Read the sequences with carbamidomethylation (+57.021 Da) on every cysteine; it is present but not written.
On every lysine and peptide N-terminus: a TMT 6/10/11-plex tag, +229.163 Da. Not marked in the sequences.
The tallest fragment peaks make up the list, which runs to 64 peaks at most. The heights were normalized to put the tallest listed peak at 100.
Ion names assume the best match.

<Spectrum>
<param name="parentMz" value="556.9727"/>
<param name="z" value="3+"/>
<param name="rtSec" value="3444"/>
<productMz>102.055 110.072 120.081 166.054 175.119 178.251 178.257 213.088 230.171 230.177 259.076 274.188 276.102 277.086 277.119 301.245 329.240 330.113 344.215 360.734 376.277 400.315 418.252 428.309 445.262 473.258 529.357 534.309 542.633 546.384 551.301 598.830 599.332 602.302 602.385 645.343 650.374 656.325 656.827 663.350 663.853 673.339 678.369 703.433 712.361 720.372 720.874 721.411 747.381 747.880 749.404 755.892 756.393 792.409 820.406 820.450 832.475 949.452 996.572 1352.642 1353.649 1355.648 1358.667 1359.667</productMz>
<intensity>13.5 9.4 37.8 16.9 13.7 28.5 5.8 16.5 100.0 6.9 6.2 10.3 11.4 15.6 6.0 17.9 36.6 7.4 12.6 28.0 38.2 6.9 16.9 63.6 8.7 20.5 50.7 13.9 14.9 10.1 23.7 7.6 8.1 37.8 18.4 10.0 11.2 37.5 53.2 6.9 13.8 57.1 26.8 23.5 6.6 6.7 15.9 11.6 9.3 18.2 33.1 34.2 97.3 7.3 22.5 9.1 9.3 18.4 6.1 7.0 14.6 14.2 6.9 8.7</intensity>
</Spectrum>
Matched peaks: 376.277 [y1], 360.734 [y4++], 996.572 [y6], 534.309 [y7++], 598.830 [y8++], 663.350 [y9++], 344.215 [b1], 473.258 [b2], 602.302 [b3], 673.339 [b4], 820.406 [b5], 949.452 [b6], 602.385 [y3-NH3], 703.433 [y4-NH3], 832.475 [y5-NH3], 445.262 [a2], 645.343 [a4], 792.409 [a5], 551.301 [precursor-NH3+++], 102.055 [imm(E)], 120.081 [imm(F)], 230.171 [whole tag], 599.332 [y8++ iso1]
Call: NEEAFETSRK, 99%
Modified residues: only the fixed ones
Precursor mass error: +4.7 ppm
Backbone bonds with an ion: 7 of 9
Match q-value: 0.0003
Protein: cysteine synthase (Dhaf_1149, B8G0Z3)
Residues: 248-257
Measured neutral mass: 1667.896 Da
Order not shown by the fragments: T7-R9

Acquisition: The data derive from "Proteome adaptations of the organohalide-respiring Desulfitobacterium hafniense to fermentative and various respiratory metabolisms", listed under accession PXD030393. The sample under study is from Desulfitobacterium hafniense DCB-2. Sample conditions: strain: DCB-2; material: cells; extract: OFF-Gel peptide fraction; fraction: 03. Protease: trypsin. Setup: Orbitrap Fusion Lumos, HCD.